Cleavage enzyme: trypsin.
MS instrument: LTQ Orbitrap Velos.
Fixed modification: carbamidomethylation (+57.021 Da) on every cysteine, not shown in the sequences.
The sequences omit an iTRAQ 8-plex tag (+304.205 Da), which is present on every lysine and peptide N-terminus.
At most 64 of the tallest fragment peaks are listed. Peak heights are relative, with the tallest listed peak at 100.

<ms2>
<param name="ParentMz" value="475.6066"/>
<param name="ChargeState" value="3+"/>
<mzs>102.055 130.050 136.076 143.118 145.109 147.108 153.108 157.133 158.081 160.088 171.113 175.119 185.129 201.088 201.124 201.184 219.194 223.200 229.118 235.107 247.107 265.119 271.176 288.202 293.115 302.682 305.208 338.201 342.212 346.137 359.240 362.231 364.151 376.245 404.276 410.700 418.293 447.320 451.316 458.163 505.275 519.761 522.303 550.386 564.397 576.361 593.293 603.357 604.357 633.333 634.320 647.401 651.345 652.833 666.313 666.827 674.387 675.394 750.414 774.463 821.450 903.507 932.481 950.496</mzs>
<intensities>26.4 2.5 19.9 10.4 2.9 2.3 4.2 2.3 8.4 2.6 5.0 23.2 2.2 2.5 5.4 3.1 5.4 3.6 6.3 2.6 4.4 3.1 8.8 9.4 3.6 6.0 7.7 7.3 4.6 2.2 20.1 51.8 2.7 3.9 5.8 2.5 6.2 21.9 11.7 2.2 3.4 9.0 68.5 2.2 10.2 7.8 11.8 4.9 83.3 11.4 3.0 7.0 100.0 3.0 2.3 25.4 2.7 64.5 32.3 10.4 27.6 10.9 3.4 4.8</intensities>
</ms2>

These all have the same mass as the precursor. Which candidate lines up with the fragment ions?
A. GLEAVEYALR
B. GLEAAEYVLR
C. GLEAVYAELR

Choice A (GLEAVEYALR).

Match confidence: 0.99
Peak labels: 651.35 is y5 | 604.36 is b3 | 522.30 is y4 | 675.39 is b4 | 362.23 is b1 | 750.41 is y6 | 821.45 is y7 | 102.06 is imm. E | 175.12 is y1 | 447.32 is a2 | 359.24 is y3 | 136.08 is imm. Y | 633.33 is y5-H2O | 903.51 is b6 | 143.12 is int AV-CO | 774.46 is b5 | 288.20 is y2 | 271.18 is y2-NH3 | 576.36 is a3 | 647.40 is a4 | 229.12 is int VE | 201.12 is int VE-CO | 171.11 is int AV | 950.50 is y8 | 342.21 is y3-NH3 | 293.12 is int EY | 932.48 is y8-H2O | 505.28 is y4-NH3 | 265.12 is int EY-CO | 634.32 is y5-NH3 | 364.15 is int EYA | 235.11 is int YA | 201.09 is int EA | 157.13 is int AL-CO | 346.14 is int EYA-H2O | 185.13 is int AL